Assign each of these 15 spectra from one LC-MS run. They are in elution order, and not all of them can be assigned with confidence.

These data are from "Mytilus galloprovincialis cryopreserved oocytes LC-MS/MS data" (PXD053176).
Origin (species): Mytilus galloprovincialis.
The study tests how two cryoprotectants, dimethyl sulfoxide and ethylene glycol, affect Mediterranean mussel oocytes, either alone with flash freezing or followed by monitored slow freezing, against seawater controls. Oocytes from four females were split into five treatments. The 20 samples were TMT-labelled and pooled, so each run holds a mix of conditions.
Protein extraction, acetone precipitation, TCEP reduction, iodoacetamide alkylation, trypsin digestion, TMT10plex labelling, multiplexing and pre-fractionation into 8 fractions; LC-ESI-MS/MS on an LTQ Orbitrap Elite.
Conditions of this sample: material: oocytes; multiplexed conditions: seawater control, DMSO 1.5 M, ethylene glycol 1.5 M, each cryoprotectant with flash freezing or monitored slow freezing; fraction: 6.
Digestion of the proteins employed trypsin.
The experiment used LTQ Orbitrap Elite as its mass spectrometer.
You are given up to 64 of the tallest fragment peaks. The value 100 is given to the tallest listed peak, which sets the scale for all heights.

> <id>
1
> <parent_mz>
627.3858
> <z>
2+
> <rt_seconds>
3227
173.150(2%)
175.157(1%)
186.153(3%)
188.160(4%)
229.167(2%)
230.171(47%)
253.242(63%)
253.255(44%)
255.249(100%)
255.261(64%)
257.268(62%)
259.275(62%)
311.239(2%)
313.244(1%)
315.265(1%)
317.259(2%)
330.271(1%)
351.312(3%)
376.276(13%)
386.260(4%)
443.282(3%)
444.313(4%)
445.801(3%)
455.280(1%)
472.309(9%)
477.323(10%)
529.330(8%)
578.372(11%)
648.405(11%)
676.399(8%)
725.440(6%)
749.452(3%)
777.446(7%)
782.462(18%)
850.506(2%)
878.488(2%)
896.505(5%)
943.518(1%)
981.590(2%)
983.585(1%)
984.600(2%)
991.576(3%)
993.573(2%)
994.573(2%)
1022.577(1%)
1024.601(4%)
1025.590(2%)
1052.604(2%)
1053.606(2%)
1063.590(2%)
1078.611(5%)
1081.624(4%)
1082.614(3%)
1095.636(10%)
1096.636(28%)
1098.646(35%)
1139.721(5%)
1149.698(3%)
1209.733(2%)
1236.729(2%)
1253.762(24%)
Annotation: y1 at 376.276 | y2 at 477.323 | y3 at 578.372 | y4 at 725.440 | y5 at 782.462 | y6 at 1139.721 | b2 at 472.309 | b3 at 529.330 | b4 at 676.399 | b5 at 777.446 | b6 at 878.488 | b2-NH3 at 455.280 | a2 at 444.313 | a4 at 648.405 | a5 at 749.452 | precursor at 1253.762 | whole tag at 230.171
Likeliest peptide: NK[+229.1629]GFTTK[+229.1629]
Estimated confidence: 0.90
Mods: a TMT 6/10/11-plex tag on K2 and a TMT 6/10/11-plex tag on K7

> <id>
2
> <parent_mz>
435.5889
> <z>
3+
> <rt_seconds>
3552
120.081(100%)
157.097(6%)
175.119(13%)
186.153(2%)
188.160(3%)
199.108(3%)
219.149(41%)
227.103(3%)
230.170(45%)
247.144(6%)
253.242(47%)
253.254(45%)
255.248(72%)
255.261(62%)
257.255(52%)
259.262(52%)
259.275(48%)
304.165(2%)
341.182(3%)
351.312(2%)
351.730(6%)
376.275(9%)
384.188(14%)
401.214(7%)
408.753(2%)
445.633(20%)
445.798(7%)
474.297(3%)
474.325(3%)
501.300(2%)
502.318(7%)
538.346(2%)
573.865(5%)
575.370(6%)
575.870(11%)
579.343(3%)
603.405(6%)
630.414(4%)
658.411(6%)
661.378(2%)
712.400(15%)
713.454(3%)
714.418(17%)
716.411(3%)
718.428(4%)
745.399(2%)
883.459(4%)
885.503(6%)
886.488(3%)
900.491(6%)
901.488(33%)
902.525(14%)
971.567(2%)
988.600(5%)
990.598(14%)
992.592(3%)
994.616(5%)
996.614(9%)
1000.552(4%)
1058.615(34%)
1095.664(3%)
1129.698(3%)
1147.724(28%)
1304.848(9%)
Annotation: y1 at 175.119 | y3 at 401.214 | y6 at 902.525 | y8 at 1058.615 | y9^2 at 579.343 | b2 at 247.144 | b3 at 304.165 | b8^2 at 501.300 | y3-NH3 at 384.188 | y6-NH3 at 885.503 | a2 at 219.149 | int GSK[+229.1629] at 502.318 | Imm-F at 120.081 | whole tag at 230.170
Likeliest peptide: FVGVGSK[+229.1629]PER
Estimated confidence: 0.90
Mods: a TMT 6/10/11-plex tag on K7
Protein match: Vitellogenin (MGAL_10B083961, A0A8B6F3S5)
Species: Mytilus galloprovincialis

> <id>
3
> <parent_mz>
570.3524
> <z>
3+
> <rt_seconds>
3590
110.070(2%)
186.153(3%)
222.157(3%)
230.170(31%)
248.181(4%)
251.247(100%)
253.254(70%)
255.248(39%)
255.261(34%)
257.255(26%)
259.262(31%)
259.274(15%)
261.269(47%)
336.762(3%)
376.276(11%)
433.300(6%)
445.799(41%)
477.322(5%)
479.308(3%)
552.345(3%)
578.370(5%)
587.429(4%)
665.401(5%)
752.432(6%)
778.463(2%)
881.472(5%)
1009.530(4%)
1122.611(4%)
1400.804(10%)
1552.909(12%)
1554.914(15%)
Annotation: y1 at 376.276 | y2 at 477.322 | y3 at 578.370 | y4 at 665.401 | y5 at 752.432 | y6 at 881.472 | y7 at 1009.530 | y8 at 1122.611 | b1 at 587.429 | b4^2 at 479.308 | whole tag at 230.170
Likeliest peptide: [+229.1629]-K[+229.1629]LQQ[+0.9840]SSTTK[+229.1629]
Estimated confidence: 0.85
Mods: a TMT 6/10/11-plex tag on the N-terminus, a TMT 6/10/11-plex tag on K1, deamidation on Q4 and a TMT 6/10/11-plex tag on K9
Protein match: Ribonucleoside-diphosphate reductase subunit M1 (MGAL_10B016228, A0A8B6FGC7)
Species: Mytilus galloprovincialis

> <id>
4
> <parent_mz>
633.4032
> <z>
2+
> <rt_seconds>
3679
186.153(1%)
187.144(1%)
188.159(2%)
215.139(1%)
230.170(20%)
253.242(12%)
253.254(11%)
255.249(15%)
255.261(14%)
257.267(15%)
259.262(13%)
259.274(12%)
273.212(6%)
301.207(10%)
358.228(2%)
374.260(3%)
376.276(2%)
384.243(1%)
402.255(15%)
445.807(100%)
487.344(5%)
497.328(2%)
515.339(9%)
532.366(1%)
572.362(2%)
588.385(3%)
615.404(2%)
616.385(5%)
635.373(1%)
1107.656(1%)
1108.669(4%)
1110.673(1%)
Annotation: none made
Likeliest peptide: no reliable match

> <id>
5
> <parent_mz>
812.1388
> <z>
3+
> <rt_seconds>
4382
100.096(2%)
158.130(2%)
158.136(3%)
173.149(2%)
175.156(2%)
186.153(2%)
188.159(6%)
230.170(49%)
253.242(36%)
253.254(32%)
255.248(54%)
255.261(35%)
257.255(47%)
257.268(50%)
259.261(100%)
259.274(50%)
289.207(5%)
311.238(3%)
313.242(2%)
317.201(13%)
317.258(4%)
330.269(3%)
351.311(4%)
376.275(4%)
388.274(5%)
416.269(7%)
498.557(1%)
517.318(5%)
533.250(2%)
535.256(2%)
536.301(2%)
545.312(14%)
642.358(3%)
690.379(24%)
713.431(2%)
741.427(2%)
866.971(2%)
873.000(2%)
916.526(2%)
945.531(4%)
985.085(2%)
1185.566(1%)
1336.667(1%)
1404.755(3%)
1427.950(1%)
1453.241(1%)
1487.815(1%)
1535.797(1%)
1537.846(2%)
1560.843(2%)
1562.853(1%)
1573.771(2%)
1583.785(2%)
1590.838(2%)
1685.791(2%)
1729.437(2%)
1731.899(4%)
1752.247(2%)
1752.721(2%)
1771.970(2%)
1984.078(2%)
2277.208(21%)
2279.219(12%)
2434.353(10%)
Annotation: y1 at 376.275 | y2 at 536.301 | y4 at 690.379 | y10^2 at 945.531 | b1 at 317.201 | b2 at 416.269 | b3 at 545.312 | b4 at 642.358 | b5 at 741.427 | b9^2 at 873.000 | a1 at 289.207 | a2 at 388.274 | a3 at 517.318 | a5 at 713.431 | whole tag at 230.170
Likeliest peptide: [+229.1629]-SVEPVK[+229.1629]EC[+57.0215]K[+229.1629]PGC[+57.0215]K[+229.1629]
Estimated confidence: 0.90
Mods: a TMT 6/10/11-plex tag on the N-terminus, a TMT 6/10/11-plex tag on K6, carbamidomethylation on C8, a TMT 6/10/11-plex tag on K9, carbamidomethylation on C12 and a TMT 6/10/11-plex tag on K13
Protein match: Vitellogenin (MGAL_10B083961, A0A8B6F3S5)
Species: Mytilus galloprovincialis

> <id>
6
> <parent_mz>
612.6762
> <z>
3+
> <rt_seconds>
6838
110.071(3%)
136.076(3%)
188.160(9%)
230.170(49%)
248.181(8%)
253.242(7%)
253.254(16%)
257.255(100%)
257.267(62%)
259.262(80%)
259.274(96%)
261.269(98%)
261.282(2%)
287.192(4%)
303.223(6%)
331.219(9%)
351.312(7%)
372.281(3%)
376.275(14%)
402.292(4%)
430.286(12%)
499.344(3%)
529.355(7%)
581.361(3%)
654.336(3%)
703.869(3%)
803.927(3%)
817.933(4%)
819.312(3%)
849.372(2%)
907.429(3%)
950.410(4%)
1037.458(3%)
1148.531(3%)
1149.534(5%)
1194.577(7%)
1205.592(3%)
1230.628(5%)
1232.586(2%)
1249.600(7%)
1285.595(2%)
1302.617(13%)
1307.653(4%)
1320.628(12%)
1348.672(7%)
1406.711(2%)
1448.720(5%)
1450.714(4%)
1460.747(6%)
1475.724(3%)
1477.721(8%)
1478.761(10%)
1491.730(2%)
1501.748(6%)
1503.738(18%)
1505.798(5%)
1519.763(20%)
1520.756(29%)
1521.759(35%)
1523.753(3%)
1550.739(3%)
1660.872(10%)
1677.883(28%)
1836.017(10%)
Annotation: y1 at 376.275 | y6 at 907.429 | y9 at 1194.577 | y10 at 1307.653 | y10^2 at 654.336 | y11 at 1406.711 | y11^2 at 703.869 | y12 at 1505.798 | b1 at 331.219 | b2 at 430.286 | b3 at 529.355 | b12 at 1460.747 | a1 at 303.223 | a2 at 402.292 | precursor at 1836.017 | Imm-Y at 136.076 | whole tag at 230.170
Likeliest peptide: [+229.1629]-TVVLSTVSSGYDK[+229.1629] with a sodium ion in place of a proton (+21.982 Da); the site is not settled
Estimated confidence: 0.30

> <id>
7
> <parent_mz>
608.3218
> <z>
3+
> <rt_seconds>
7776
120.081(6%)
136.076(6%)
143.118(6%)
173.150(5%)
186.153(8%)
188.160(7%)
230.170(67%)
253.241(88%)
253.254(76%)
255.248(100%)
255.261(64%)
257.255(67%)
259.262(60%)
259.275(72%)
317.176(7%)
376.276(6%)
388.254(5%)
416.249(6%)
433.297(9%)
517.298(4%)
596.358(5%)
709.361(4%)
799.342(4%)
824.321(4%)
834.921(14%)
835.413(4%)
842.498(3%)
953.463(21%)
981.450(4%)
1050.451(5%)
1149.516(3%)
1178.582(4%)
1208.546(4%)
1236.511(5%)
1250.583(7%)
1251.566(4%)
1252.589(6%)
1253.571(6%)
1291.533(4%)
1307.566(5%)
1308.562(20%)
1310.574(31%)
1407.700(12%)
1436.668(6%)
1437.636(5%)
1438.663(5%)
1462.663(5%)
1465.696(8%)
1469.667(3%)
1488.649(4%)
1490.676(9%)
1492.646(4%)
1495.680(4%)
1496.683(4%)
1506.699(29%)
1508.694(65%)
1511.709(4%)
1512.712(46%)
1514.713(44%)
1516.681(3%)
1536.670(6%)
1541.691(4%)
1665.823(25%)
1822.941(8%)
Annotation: y1 at 376.276 | y2 at 433.297 | y3 at 596.358 | y5 at 842.498 | y10 at 1407.700 | b1 at 416.249 | b2 at 517.298 | b6 at 981.450 | a1 at 388.254 | a6 at 953.463 | precursor at 1822.941 | Imm-F at 120.081 | Imm-Y at 136.076 | whole tag at 230.170
Likeliest peptide: [+229.1629]-WTQANEVFYGK[+229.1629] plus a sodium ion in place of a proton (+21.982 Da), site not determined
Estimated confidence: 0.40

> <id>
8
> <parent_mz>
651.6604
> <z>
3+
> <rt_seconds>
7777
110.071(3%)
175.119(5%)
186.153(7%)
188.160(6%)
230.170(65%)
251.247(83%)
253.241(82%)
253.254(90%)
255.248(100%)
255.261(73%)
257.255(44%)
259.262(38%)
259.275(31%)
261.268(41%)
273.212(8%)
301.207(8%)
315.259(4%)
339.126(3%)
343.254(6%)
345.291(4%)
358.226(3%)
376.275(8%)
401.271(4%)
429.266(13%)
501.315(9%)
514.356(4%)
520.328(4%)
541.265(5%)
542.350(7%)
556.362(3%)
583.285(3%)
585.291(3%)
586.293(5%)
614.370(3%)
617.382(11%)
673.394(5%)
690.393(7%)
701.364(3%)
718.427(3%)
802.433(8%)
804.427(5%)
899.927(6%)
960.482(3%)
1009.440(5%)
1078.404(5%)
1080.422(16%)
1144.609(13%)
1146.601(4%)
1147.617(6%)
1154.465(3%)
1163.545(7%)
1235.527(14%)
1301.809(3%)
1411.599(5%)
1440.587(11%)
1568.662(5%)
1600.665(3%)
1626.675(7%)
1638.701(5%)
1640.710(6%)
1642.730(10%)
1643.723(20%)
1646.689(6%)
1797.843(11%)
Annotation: y1 at 376.275 | y3 at 520.328 | y4 at 617.382 | y5 at 718.427 | b1 at 301.207 | b2 at 429.266 | b3 at 542.350 | b4 at 673.394 | b5 at 804.427 | a1 at 273.212 | a2 at 401.271 | a3 at 514.356 | whole tag at 230.170
Likeliest peptide: [+229.1629]-AQIMMMYDTPGSK[+229.1629] and a sodium ion in place of a proton (+21.982 Da), position not fixed by the fragments
Estimated confidence: 0.40

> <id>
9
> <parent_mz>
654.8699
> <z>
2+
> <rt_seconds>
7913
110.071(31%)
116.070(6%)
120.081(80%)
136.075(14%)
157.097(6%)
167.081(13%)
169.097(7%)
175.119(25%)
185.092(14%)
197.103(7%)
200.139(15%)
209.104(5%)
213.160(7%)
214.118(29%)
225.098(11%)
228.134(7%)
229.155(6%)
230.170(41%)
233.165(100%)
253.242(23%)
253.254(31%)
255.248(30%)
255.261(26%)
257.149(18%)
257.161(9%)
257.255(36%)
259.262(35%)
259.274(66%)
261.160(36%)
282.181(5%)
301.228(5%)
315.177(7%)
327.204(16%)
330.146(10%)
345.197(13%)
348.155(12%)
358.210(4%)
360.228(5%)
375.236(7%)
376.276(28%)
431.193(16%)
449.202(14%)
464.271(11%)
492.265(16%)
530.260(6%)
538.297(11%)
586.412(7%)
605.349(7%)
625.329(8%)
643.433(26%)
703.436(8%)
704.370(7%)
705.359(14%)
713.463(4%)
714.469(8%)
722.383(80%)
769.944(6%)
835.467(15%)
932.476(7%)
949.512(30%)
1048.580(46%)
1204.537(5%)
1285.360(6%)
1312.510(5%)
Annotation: y1 at 175.119 | y3 at 375.236 | y4 at 538.297 | y5 at 625.329 | y6 at 722.383 | y7 at 835.467 | y8 at 949.512 | y9 at 1048.580 | b2 at 261.160 | b3 at 360.228 | y2-NH3 at 257.161 | y3-NH3 at 358.210 | y6-H2O at 704.370 | y6-NH3 at 705.359 | y8-NH3 at 932.476 | a2 at 233.165 | int PS-CO at 157.097 | int PS-H2O at 167.081 | int PS at 185.092 | int NL-CO at 200.139 | int IV at 213.160 | int VN at 214.118 | int NL at 228.134 | int IVN at 327.204 | int PSY-H2O at 330.146 | int PSY at 348.155 | int PSYT at 449.202 | Imm-F at 120.081 | Imm-Y at 136.075
Likeliest peptide: FIVNLPSYTVR
Estimated confidence: 0.99
Mods: none
Protein match: Proteasome subunit beta (MGAL_10B071292, A0A8B6CKU0)
Species: Mytilus galloprovincialis

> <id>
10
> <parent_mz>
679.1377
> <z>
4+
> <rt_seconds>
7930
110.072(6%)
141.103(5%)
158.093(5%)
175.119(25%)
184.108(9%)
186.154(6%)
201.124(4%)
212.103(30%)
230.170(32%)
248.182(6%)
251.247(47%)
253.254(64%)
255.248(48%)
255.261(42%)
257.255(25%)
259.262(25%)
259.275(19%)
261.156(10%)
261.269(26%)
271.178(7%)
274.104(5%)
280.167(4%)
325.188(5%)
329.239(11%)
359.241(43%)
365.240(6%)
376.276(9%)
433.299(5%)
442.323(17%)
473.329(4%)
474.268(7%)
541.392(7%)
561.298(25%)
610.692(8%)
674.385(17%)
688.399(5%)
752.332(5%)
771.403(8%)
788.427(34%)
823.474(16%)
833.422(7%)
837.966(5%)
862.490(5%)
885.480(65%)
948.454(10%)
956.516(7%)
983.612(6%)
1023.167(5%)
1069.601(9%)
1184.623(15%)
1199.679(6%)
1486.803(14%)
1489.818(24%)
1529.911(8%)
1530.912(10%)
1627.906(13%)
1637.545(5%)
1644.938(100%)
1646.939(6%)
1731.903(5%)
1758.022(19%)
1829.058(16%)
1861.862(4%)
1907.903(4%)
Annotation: y1 at 175.119 | y3 at 359.241 | y4 at 474.268 | y5 at 561.298 | y6 at 674.385 | y7 at 788.427 | y8 at 885.480 | y9 at 956.516 | y10 at 1069.601 | y11 at 1184.623 | y1-NH3 at 158.093 | y2-NH3 at 271.178 | y7-NH3 at 771.403 | int SDA at 274.104 | int PNI at 325.188 | whole tag at 230.170
Likeliest peptide: [+229.1629]-ARVIVRPVYEDDLAPNISDALR with an M+2 precursor
Estimated confidence: 0.90
Mods: a TMT 6/10/11-plex tag on the N-terminus
Protein match: Uncharacterized protein (MGAL_10B021921, A0A8B6EXQ9)
Species: Mytilus galloprovincialis

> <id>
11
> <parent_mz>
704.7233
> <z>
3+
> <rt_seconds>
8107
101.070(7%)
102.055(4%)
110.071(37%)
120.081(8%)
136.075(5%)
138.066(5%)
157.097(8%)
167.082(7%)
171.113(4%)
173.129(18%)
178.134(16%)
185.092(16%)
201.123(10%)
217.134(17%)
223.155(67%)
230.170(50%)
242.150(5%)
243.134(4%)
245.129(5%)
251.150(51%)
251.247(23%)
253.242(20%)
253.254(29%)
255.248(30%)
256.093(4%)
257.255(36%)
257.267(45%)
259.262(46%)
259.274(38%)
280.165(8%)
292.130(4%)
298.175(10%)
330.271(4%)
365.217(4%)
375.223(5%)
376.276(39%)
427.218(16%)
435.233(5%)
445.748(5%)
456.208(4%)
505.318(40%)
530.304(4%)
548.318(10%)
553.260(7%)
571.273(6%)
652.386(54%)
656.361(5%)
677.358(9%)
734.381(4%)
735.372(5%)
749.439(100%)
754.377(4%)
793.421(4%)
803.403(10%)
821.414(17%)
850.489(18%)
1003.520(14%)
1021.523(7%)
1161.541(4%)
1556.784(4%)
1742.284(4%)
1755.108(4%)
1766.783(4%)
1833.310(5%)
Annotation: y1 at 376.276 | y2 at 505.318 | y3 at 652.386 | y4 at 749.439 | y4^2 at 375.223 | y5 at 850.489 | b2 at 251.150 | b4 at 435.233 | b5 at 548.318 | b6 at 677.358 | b7 at 734.381 | b8 at 821.414 | b10 at 1021.523 | b5-H2O at 530.304 | b8-H2O at 803.403 | b10-H2O at 1003.520 | a2 at 223.155 | a8 at 793.421 | int PS-CO at 157.097 | int PS-H2O at 167.082 | int SI-CO at 173.129 | int PS at 185.092 | int SI at 201.123 | int PF-CO at 217.134 | int LQ at 242.150 | int IE at 243.134 | int PF at 245.129 | int LPS-H2O at 280.165 | int LPS at 298.175 | int PSIE at 427.218 | int PSIEGS at 571.273 | Imm-Q at 101.070 | Imm-E at 102.055 | Imm-H at 110.071 | Imm-F at 120.081 | whole tag at 230.170
Likeliest peptide: HLPSIEGSLSLQTPFEK[+229.1629]
Estimated confidence: 0.99
Mods: a TMT 6/10/11-plex tag on K17

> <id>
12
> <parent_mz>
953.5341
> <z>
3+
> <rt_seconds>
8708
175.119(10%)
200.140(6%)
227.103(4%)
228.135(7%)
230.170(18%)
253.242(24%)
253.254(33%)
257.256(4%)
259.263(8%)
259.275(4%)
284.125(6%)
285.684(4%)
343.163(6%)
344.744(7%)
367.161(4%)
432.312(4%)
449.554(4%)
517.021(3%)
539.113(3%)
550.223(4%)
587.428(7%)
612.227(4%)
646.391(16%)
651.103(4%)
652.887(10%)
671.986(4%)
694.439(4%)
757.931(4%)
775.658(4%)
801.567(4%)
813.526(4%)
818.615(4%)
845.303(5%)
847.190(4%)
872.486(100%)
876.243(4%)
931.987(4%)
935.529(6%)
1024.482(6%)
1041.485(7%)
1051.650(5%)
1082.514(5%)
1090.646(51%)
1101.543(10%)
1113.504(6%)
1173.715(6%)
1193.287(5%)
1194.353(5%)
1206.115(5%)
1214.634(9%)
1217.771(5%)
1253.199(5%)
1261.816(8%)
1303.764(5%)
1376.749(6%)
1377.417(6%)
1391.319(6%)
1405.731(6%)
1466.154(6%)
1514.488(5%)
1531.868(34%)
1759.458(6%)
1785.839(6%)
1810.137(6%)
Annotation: y1 at 175.119 | y6 at 646.391 | y8 at 872.486 | y10 at 1101.543 | y11 at 1214.634 | b1 at 587.428 | b2^2 at 344.744 | b3 at 801.567 | b6 at 1090.646 | b8 at 1303.764 | b10 at 1531.868 | b10-NH3^2 at 757.931 | int NL-CO at 200.140 | int PE at 227.103 | int NL at 228.135 | int PEG at 284.125 | int NLD at 343.163 | whole tag at 230.170
Likeliest peptide: [+229.1629]-K[+229.1629]TISSDVNLDILNDPEGTVTLR
Estimated confidence: 0.99
Mods: a TMT 6/10/11-plex tag on the N-terminus and a TMT 6/10/11-plex tag on K1

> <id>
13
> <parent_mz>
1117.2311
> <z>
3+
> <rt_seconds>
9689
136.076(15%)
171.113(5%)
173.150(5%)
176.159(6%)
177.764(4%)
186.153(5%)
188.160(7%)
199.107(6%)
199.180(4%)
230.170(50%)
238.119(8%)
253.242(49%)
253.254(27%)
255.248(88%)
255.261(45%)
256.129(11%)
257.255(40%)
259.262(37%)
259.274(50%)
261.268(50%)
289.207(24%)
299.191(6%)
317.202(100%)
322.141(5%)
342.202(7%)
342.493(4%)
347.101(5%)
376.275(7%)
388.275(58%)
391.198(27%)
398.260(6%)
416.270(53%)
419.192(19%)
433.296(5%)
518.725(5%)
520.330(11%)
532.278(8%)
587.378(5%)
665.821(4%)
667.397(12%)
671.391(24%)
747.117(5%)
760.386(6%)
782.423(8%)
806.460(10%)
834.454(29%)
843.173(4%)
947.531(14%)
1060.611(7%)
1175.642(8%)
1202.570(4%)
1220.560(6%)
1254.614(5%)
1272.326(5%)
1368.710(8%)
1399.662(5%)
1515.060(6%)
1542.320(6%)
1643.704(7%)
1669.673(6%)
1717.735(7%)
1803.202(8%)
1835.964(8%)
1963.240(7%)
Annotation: y1 at 376.275 | y2 at 433.296 | y3 at 520.330 | y4 at 667.397 | y5 at 782.423 | y9 at 1254.614 | b1 at 317.202 | b2 at 416.270 | b5 at 671.391 | b6 at 834.454 | b7 at 947.531 | b9 at 1175.642 | b2-H2O at 398.260 | a1 at 289.207 | a2 at 388.275 | a6 at 806.460 | int PTG-H2O at 238.119 | int PTG at 256.129 | int TGY at 322.141 | int ILD at 342.202 | int C[+57.0215]GE at 347.101 | int PTGY at 419.192 | int PTGYI at 532.278 | Imm-Y at 136.076 | whole tag at 230.170
Likeliest peptide: [+229.1629]-SVPTGYILDVSQFC[+57.0215]GEISNRDDFSGK[+229.1629]
Estimated confidence: 0.99
Mods: a TMT 6/10/11-plex tag on the N-terminus, carbamidomethylation on C14 and a TMT 6/10/11-plex tag on K26
Protein match: ZP domain-containing protein (MGAL_10B092355A, A0A8B6GHH0)
Species: Mytilus galloprovincialis

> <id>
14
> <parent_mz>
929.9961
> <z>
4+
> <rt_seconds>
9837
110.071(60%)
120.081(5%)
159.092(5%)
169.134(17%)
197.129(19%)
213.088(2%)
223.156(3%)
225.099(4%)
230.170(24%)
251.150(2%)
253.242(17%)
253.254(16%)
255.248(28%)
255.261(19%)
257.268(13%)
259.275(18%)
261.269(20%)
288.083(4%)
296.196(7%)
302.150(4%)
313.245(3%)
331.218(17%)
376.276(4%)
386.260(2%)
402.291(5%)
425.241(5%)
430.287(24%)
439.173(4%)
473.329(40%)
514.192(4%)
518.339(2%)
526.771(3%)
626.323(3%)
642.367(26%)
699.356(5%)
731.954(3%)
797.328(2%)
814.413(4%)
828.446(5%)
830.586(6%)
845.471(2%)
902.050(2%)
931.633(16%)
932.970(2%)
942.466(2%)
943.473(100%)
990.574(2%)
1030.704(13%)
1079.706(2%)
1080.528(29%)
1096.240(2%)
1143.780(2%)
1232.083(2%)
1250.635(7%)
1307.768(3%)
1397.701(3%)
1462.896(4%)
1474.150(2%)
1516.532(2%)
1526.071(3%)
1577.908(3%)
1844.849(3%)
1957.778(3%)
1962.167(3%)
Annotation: y1 at 376.276 | y2 at 473.329 | y3 at 830.586 | y4 at 931.633 | y5 at 1030.704 | y6 at 1143.780 | y9 at 1462.896 | y9^2 at 731.954 | b1 at 331.218 | b2 at 430.287 | b4 at 642.367 | b5 at 828.446 | b6 at 943.473 | b7 at 1080.528 | b9 at 1250.635 | b10 at 1397.701 | b10^2 at 699.356 | a2 at 402.291 | int VP-CO at 169.134 | int VP at 197.129 | int PD at 213.088 | int HI-CO at 223.156 | int HI at 251.150 | int N[+0.9840]GD at 288.083 | int PVV at 296.196 | int GFP at 302.150 | int PVVE at 425.241 | int WDH at 439.173 | int PDWD at 514.192 | Imm-H at 110.071 | Imm-F at 120.081 | Imm-W at 159.092 | whole tag at 230.170
Likeliest peptide: [+229.1629]-TVPDWDHIGFPVVEC[+57.0215]SAN[+0.9840]GDFIVTK[+229.1629]PK[+229.1629]
Estimated confidence: 0.90
Mods: a TMT 6/10/11-plex tag on the N-terminus, carbamidomethylation on C15, deamidation on N18, a TMT 6/10/11-plex tag on K25 and a TMT 6/10/11-plex tag on K27

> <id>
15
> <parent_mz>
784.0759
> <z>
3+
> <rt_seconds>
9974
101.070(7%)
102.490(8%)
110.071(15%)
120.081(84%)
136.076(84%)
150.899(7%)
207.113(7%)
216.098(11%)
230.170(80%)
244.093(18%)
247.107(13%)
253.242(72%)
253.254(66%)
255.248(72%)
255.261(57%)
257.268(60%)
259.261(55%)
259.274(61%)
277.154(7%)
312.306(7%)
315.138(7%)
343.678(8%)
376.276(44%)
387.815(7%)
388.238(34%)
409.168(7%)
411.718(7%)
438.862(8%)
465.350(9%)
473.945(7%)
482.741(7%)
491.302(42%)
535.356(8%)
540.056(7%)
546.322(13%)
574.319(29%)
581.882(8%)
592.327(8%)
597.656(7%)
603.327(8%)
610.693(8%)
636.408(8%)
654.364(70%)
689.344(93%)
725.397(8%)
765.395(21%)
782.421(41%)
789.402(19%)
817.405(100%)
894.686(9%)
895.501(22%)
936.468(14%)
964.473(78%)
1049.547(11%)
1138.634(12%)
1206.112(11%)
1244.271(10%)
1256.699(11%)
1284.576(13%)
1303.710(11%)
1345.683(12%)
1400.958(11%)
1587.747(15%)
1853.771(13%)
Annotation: y1 at 376.276 | y2 at 491.302 | y3 at 654.364 | y4 at 782.421 | y5 at 895.501 | b2 at 388.238 | b3 at 574.319 | b4 at 689.344 | b5 at 817.405 | b6 at 964.473 | y4-NH3 at 765.395 | a3 at 546.322 | int SGA at 216.098 | int N[+0.9840]Q at 244.093 | int YL at 277.154 | Imm-Q at 101.070 | Imm-F at 120.081 | Imm-Y at 136.076 | whole tag at 230.170
Likeliest peptide: [+229.1629]-GTWN[+0.9840]QFLSGAYLQYDK[+229.1629]
Estimated confidence: 0.99
Mods: a TMT 6/10/11-plex tag on the N-terminus, deamidation on N4 and a TMT 6/10/11-plex tag on K16